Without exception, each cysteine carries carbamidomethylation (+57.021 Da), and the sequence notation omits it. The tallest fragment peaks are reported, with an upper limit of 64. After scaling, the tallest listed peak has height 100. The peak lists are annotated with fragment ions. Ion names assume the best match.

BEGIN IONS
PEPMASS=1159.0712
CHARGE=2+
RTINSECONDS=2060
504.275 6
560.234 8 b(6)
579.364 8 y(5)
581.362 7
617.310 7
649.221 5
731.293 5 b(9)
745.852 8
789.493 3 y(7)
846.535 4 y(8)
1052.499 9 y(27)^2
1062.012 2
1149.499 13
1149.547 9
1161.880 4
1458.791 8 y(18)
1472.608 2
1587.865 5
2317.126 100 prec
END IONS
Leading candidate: NVDSGSGGGGAGGGGGGGGGVGPLPPLPR (0.90)
Mods: none; Monoisotopic mass: 2316.1207 Da; Precursor mass error: +3.1 ppm; Intensity explained: 68%; Bonds covered: 7 of 28; Protein's organism: Chlamydomonas reinhardtii

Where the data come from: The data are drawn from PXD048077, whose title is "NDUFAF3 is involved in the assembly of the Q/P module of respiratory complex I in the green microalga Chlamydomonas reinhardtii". Sampled organism(s): Chlamydomonas reinhardtii. Sample conditions: material: purified mitochondria; extract: immunoprecipitation eluate. Proteins were subjected to digestion with trypsin. These spectra were measured on Q Exactive.